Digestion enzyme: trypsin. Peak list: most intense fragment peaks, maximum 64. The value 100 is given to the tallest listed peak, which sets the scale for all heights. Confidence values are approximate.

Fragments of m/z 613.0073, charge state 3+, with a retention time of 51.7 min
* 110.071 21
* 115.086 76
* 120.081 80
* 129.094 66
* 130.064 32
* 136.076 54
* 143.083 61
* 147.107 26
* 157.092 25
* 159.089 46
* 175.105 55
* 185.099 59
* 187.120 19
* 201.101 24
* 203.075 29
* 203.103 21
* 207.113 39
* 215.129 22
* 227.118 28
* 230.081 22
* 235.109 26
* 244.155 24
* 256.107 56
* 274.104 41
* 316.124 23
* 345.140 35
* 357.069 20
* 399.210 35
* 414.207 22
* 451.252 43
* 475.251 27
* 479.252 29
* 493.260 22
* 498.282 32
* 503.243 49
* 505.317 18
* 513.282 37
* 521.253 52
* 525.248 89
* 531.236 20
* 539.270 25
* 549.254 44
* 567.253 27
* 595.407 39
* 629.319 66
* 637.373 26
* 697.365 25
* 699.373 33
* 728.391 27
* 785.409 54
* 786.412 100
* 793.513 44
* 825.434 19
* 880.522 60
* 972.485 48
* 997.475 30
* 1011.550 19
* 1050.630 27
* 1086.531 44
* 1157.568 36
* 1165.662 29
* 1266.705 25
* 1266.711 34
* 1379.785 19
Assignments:
110.071 → imm H
274.104 → b(3)
345.140 → b(4)
786.412 → b(16)-H2O 2+
880.522 → y(8)
1050.630 → y(10)
1165.662 → y(11)
1266.705 → y(12)
1379.785 → y(13)
Likeliest peptide: N[Deamidated]SAAIITDGLSPVHIVTK
Confidence in the match: fair
Neutral mass: 1836.000 Da